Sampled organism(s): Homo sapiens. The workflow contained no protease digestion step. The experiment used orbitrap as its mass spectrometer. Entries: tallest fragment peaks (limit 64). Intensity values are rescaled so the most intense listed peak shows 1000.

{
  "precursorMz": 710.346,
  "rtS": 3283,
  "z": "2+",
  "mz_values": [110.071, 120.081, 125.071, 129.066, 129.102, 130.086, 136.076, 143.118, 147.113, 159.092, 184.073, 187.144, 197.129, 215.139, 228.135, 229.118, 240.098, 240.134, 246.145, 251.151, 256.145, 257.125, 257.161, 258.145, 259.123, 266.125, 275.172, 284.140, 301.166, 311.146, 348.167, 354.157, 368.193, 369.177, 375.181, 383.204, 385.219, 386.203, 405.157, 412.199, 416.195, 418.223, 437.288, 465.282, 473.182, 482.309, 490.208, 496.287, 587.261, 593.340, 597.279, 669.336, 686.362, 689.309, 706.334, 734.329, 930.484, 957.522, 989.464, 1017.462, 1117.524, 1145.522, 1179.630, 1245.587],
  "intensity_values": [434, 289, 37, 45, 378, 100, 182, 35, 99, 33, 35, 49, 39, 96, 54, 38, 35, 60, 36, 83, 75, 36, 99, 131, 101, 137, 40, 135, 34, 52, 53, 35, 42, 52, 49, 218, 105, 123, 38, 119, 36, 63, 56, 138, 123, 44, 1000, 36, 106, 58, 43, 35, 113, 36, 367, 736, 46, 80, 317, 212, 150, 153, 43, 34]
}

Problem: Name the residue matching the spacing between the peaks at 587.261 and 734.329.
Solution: Subtraction gives 147.068, which matches the residue mass of phenylalanine (F) (147.068).

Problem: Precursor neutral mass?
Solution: Applying (m/z − 1.00728) × 2 yields 1418.677 Da.

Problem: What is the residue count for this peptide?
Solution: Number of residues: 11.

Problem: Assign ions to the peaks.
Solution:
147.11	y1
275.17	y2
686.36	y5
930.48	y7
375.18	b3
490.21	b4
587.26	b5
734.33	b6
416.20	b7++
1017.46	b8
1145.52	b9
129.10	y1-H2O
130.09	y1-NH3
257.16	y2-H2O
258.15	y2-NH3
385.22	y3-H2O
386.20	y3-NH3
669.34	y5-NH3
473.18	b4-NH3
706.33	a6
989.46	a8
1117.52	a9
256.15	int(PW-CO)
257.13	int(QQ)
284.14	int(PW)
412.20	int(PWQ)
120.08	immonium F
159.09	immonium W

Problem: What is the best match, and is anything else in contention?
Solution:
1. RSMDPFPWQQK: 0.99

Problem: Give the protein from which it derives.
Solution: LIM domain kinase 2 (LIMK2, P53671), residues 418 to 428.

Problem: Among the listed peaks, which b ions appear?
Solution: b3, b4, b5, b6, b7, b8 and b9.